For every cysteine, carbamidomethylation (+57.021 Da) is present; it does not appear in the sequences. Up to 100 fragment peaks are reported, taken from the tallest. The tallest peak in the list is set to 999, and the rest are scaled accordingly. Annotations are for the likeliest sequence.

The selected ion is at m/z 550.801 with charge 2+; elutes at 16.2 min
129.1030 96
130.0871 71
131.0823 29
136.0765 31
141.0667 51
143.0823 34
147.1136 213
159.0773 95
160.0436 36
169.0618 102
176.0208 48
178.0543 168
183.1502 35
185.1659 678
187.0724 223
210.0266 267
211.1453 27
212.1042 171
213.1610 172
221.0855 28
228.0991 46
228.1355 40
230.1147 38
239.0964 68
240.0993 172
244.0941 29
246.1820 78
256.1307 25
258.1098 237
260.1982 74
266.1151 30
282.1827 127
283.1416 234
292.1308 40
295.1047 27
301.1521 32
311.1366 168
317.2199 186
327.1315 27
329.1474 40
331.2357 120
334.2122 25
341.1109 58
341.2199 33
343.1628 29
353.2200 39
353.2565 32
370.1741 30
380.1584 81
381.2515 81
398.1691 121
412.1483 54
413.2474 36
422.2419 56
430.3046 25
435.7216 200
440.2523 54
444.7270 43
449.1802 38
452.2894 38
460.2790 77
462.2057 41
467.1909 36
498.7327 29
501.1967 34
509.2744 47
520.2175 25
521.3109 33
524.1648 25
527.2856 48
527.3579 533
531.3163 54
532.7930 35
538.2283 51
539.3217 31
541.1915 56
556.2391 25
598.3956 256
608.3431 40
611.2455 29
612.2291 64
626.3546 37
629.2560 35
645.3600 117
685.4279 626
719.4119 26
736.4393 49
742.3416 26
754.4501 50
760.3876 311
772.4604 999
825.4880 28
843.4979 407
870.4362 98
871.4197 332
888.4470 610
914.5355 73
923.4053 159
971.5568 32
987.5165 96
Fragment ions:
  129.1030 y1-H2O
  130.0871 y1-NH3
  143.0823 internal AA
  147.1136 y1
  159.0773 a2
  169.0618 b2-H2O
  183.1502 internal PI-CO
  187.0724 b2
  211.1453 internal PI
  230.1147 a3
  240.0993 b3-H2O
  246.1820 y2
  256.1307 internal SAP
  258.1098 b3
  282.1827 internal API
  301.1521 a4
  311.1366 b4-H2O
  317.2199 y3
  329.1474 b4
  334.2122 y7-H2O 2+
  343.1628 internal SSAP
  353.2200 internal APIA
  381.2515 internal PIAV
  398.1691 b5-H2O
  413.2474 y9-H2O 2+
  430.3046 y4
  527.3579 y5
  556.2391 b7-H2O
  598.3956 y6
  685.4279 y7
  754.4501 y8-H2O
  772.4604 y8
  825.4880 y9-H2O
  843.4979 y9
  914.5355 y10
  971.5568 y11
Proposed peptide: EGAASSAPIAVK
How sure: very strong
Modifications: none
Chemical formula: C47H81N13O17
Intensity explained: 48%
Backbone bonds with an ion: 11 of 11
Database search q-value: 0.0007
Observed mass: 1099.587 Da

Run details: Material from Candidatus Kuenenia stuttgartensis was analysed. Recorded for this sample: run type: fraction series; strain: CSTR1; material: cell extract; extract: size exclusion fraction F4 (0.5 mL); fraction: F4. The digest was prepared with trypsin. Recorded with HCD fragmentation (instrument: Orbitrap Fusion).